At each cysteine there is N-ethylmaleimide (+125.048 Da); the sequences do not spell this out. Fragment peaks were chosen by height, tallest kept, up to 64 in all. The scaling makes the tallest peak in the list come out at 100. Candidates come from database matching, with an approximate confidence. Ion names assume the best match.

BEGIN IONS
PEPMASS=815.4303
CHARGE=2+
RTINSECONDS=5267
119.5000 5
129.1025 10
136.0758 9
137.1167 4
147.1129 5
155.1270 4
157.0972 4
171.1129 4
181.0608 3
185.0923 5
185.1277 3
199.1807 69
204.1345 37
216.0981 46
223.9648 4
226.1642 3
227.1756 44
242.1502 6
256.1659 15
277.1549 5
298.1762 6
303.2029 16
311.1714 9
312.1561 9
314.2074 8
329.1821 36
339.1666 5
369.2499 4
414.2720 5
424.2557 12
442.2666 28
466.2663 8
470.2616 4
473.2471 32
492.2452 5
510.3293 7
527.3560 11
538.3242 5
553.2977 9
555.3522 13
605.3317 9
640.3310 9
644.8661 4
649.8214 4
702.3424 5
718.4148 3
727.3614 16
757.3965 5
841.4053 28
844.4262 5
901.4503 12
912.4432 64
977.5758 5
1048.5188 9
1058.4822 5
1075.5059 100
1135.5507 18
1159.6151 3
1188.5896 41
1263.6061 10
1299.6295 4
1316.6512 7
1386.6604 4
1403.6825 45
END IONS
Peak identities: 147.1129 y1 +K; 204.1345 y2 +G; 303.2029 y3 +V; 466.2663 y4 +Y; 553.2977 y5 +S; 640.3310 y6 +S; 727.3614 y7 +S; 841.4053 y8 +N; 912.4432 y9 +A; 1075.5059 y10 +Y; 1188.5896 y11 +L; 1316.6512 y12 +Q; 1403.6825 y13 +S; 702.3424 y13(2+); 227.1756 b2 +LI; 314.2074 b3 +S; 442.2666 b4 +Q; 555.3522 b5 +L; 718.4148 b6 +Y; 129.1025 y1-H2O; 1058.4822 y10-NH3; 1299.6295 y12-NH3; 649.8214 y12-H2O(2+); 1386.6604 y13-NH3; 424.2557 b4-H2O; 538.3242 b5-NH3; 199.1807 a2; 414.2720 a4; 527.3560 a5; 157.0972 internal-VG; 216.0981 internal-SQ; 242.1502 internal-QL; 277.1549 internal-LY; 311.1714 internal-ISQ-H2O; 329.1821 internal-ISQ; 492.2452 internal-SQLY; 136.0758 imm. Y
Best match: LISQLYANSSSYVGK [99%]
Modified residues: none
Monoisotopic mass: 1628.8410 Da
Backbone bonds with an ion: 13 of 14
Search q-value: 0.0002
Residues the ladder does not order: none

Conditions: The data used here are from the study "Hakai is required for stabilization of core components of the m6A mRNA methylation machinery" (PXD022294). Biological source: Drosophila melanogaster. Experimental condition: strain: S2R+; material: cells; silac mix: Hakai knockdown (heavy) vs lacZ control knockdown (light), forward. Proteolysis: trypsin. Fragment spectra were generated by HCD and measured on Q Exactive Plus.